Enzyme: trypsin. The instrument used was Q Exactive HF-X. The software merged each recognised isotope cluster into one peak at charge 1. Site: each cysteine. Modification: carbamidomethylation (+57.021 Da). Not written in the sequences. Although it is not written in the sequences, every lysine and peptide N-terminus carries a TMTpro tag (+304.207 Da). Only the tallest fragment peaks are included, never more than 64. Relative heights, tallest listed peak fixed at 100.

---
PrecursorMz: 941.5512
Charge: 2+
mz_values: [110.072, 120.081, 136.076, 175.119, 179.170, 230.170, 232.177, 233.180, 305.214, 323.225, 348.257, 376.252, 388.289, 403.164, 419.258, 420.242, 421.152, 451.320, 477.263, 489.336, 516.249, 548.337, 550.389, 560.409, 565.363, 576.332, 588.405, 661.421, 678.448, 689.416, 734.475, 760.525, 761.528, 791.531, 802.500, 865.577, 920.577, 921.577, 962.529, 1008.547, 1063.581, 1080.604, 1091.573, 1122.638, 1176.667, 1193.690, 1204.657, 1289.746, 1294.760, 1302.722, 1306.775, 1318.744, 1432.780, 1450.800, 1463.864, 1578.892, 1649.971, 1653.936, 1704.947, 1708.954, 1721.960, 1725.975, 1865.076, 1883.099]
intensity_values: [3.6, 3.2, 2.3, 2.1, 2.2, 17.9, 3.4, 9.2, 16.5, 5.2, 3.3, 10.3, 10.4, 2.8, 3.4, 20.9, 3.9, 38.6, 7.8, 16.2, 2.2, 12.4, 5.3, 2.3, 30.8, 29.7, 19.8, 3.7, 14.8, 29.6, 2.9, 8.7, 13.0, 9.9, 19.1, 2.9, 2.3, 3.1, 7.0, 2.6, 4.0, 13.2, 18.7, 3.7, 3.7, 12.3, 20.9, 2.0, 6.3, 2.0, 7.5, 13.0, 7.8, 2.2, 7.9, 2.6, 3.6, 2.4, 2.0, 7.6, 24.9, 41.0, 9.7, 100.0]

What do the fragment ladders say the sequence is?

For precursor m/z 941.5512 and charge 2+: neutral mass 1881.088 Da.

With water plus a proton (19.018) as the starting point, the y ladder from the C-terminus reads:
y1 451.320: +432.302 = K(+304.21)
y2 565.363: +114.043 = N
y3 678.448: +113.085 = L/I
y4 791.531: +113.083 = L/I
y5 920.577: +129.046 = E
y6 1080.604: +160.027 = C(+57.02)
y7 1193.690: +113.086 = L/I
y8 1306.775: +113.085 = L/I
Last y ion to whole peptide (MH+): 575.32 = maybe D + R, after taking off the terminal +304.21; order not shown

b series read N-terminus first; origin at a proton (1.007):
b1 420.242: +419.235 = D with the terminal +304.21
b2 477.263: +57.021 = G
b3 576.332: +99.069 = V
b4 689.416: +113.084 = L/I
b5 802.500: +113.084 = L/I
b6 962.529: +160.029 = C(+57.02)
b7 1091.573: +129.044 = E
b8 1204.657: +113.084 = L/I
From the final b ion to the whole peptide (MH+ minus water): 659.43 = a gap of unknown composition

We match the spectrum to DGVILCELINK, calculated mass 1881.089 Da. The mass differences alone cannot distinguish L from I.

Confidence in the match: very high
Explained peaks:
305.21,cleaved tag
403.16,internal LCE
420.24,b1
451.32,y1
477.26,b2
516.25,internal ILCE
548.34,a3
565.36,y2
576.33,b3
661.42,y3-NH3
678.45,y3
689.42,b4
791.53,y4
802.50,b5
920.58,y5
962.53,b6
1063.58,y6-NH3
1080.60,y6
1091.57,b7
1176.67,y7-NH3
1193.69,y7
1204.66,b8
1289.75,y8-NH3
1306.78,y8